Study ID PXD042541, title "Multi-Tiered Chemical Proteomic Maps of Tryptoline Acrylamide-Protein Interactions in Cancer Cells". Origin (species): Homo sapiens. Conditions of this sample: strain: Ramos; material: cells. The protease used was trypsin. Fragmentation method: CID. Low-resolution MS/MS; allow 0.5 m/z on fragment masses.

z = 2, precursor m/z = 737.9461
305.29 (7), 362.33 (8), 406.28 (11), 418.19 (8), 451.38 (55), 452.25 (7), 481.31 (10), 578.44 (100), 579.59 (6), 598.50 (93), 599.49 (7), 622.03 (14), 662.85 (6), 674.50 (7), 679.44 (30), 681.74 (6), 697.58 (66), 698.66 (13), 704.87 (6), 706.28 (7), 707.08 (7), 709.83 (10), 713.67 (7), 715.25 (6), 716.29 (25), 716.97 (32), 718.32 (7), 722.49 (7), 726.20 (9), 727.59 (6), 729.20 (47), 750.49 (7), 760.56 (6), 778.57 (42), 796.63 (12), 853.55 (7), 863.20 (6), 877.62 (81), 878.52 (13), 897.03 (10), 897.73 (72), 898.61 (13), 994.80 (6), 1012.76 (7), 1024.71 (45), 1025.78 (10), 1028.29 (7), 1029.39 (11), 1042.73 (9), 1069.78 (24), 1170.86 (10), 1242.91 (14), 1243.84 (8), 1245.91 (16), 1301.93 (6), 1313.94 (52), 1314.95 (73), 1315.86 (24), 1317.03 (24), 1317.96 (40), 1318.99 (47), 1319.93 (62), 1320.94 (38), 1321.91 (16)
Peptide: [TMTpro]-TGDTVVFK[TMTpro]
How sure: almost certain
Runners-up: n/a
Calculated mass: 1473.8688 Da; Precursor error: +6.0 ppm; Explained intensity: 53%; Measured neutral mass: 1473.878 Da
Fragment ions:
305.29 7 unassigned
362.33 8 unassigned
406.28 11 b1
418.19 8 unassigned
451.38 55 y1
452.25 7 y1 iso1
481.31 10 unassigned
578.44 100 b3
579.59 6 b3 iso1
598.50 93 y2
599.49 7 y2 iso1
622.03 14 unassigned
662.85 6 unassigned
674.50 7 unassigned
679.44 30 b4
681.74 6 unassigned
697.58 66 y3
698.66 13 y3 iso1
704.87 6 unassigned
706.28 7 unassigned
707.08 7 unassigned
709.83 10 unassigned
713.67 7 unassigned
715.25 6 unassigned
716.29 25 unassigned
716.97 32 unassigned
718.32 7 unassigned
722.49 7 unassigned
726.20 9 unassigned
727.59 6 unassigned
729.20 47 prec-H2O++
750.49 7 a5
760.56 6 b5-H2O
778.57 42 b5
796.63 12 y4
853.55 7 unassigned
863.20 6 unassigned
877.62 81 b6
878.52 13 b6 iso1
897.03 10 unassigned
897.73 72 y5
898.61 13 y5 iso1
994.80 6 y6-H2O
1012.76 7 y6
1024.71 45 b7
1025.78 10 b7 iso1
1028.29 7 unassigned
1029.39 11 unassigned
1042.73 9 unassigned
1069.78 24 y7
1170.86 10 unassigned
1242.91 14 unassigned
1243.84 8 unassigned
1245.91 16 unassigned
1301.93 6 unassigned
1313.94 52 unassigned
1314.95 73 unassigned
1315.86 24 unassigned
1317.03 24 unassigned
1317.96 40 unassigned
1318.99 47 unassigned
1319.93 62 unassigned
1320.94 38 unassigned
1321.91 16 unassigned